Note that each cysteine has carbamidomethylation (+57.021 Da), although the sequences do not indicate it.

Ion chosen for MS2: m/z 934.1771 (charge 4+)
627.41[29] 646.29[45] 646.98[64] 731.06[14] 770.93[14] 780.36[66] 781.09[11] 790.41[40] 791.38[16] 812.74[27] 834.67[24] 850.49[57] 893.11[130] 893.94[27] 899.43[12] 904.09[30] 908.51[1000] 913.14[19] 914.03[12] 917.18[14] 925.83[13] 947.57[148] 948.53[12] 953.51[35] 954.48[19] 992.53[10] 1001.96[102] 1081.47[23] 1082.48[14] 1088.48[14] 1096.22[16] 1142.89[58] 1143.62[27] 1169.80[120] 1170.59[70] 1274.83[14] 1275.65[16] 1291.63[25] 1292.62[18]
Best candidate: no reliable match

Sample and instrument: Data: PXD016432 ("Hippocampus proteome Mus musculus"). Species of origin: Mus musculus. The protease here was trypsin. MS2 spectra: CID, acquired on Orbitrap Fusion ETD. Fragments were measured at unit resolution, so match them within 0.5 m/z.